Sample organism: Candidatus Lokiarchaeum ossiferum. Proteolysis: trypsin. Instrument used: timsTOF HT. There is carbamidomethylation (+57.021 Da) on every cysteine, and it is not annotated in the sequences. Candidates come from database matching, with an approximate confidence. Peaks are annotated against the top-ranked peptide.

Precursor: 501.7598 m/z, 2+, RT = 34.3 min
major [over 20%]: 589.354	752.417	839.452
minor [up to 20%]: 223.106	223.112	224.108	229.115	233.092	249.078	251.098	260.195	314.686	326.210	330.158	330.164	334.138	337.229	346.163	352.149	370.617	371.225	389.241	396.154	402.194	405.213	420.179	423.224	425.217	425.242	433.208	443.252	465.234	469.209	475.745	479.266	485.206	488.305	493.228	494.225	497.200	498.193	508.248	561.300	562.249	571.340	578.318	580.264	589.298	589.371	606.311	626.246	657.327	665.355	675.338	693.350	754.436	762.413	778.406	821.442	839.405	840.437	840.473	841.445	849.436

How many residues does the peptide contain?
8 residues in total.

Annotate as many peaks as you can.
| m/z | ion |
|---|---|
| 260.195 | y2 +LK |
| 389.241 | y3 +E |
| 488.305 | y4 +V |
| 589.354 | y5 +T |
| 752.417 | y6 +Y |
| 839.452 | y7 +S |
| 251.098 | b2 +YS |
| 371.225 | y3-H2O |
| 571.340 | y5-H2O |
| 821.442 | y7-H2O |
| 233.092 | b2-H2O |
| 396.154 | b3-H2O |
| 497.200 | b4-H2O |
| 223.106 | a2 |
| 229.115 | int(VE) |
| 330.164 | int(TVE) |
| 334.138 | int(SYT-H2O) |
| 352.149 | int(SYT) |
| 443.252 | int(TVEL) |
| 493.228 | int(YTVE) |

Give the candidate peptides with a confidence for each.
YSYTVELK - secure

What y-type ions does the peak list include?
y2, y3, y4, y5, y6 and y7.

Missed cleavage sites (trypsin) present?
No missed sites.